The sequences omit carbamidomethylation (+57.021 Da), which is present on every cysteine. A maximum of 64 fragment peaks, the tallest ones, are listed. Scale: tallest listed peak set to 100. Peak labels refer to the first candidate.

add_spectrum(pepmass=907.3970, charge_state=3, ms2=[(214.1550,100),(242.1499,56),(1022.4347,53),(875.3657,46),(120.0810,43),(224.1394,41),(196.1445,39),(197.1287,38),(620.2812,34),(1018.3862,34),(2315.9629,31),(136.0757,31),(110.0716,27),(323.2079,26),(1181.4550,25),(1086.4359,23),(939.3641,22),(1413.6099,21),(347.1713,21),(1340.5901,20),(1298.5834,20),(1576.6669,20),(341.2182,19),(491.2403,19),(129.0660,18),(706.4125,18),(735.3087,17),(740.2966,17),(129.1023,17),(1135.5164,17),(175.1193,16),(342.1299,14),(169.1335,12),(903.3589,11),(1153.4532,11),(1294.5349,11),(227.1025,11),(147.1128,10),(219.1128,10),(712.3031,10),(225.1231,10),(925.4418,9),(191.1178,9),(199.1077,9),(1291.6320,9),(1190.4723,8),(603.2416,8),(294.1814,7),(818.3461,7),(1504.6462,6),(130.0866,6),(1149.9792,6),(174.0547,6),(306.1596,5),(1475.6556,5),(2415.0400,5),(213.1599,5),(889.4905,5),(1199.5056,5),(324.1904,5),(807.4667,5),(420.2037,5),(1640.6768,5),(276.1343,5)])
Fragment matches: 175.12 y1 +R | 306.16 y2 +M | 420.20 y3 +N | 491.24 y4 +A | 620.28 y5 +E | 735.31 y6 +D | 939.36 y8 +GM(+15.99) | 1086.44 y9 +F | 1640.68 y13 | 242.15 b2 +QI | 341.22 b3 +V | 2415.04 b20 | 818.35 y7-CH4SO | 875.37 y8-CH4SO | 1022.43 y9-CH4SO | 1135.52 y10-CH4SO | 1298.58 y11-CH4SO | 1413.61 y12-CH4SO | 1576.67 y13-CH4SO | 2315.96 y19-CH4SO | 224.14 b2-H2O | 225.12 b2-NH3 | 323.21 b3-H2O | 324.19 b3-NH3 | 925.44 b8-H2O | 1340.59 b11-H2O | 1504.65 b12-NH3 | 214.16 a2 | 169.13 internal-VP-CO | 197.13 internal-VP | 199.11 internal-PE-CO | 213.16 internal-IV | 227.10 internal-PE | 342.13 internal-PED | 603.24 internal-PEDFN | 740.30 internal-PEDFNH | 110.07 imm(H) | 120.08 imm(F) | 136.08 imm(Y)
Call: QIVPEDFNHYDYIFGM(+15.99)DEANMR
Match probability: 99%
Modifications: oxidation on M16; Calculated monoisotopic mass: 2719.1683 Da; Precursor error: +0.3 ppm; Intensity explained: 74%; Cleavages seen: 11 of 21; Precursor neutral mass: 2719.169 Da; Order not fixed by the main ion series: Q1-I2, P4-H9, Y10-I13, G15-M16

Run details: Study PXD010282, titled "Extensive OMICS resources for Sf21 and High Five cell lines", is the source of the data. Species listed for the study: Spodoptera frugiperda and Trichoplusia ni. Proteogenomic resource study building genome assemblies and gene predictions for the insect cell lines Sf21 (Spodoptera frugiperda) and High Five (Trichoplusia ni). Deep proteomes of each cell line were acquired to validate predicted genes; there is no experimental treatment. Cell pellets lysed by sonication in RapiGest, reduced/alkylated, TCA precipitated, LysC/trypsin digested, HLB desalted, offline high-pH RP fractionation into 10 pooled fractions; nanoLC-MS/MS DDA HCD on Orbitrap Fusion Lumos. Recorded for this sample: strain: Sf21; material: cells; extract: tryptic peptides, high pH reversed-phase prefractionated; method: MaxQuant Andromeda peak list, HCD FTMS. Proteolysis was carried out with trypsin. The peak lists were processed by MaxQuant, which moves fragments of known charge to their 1+ m/z.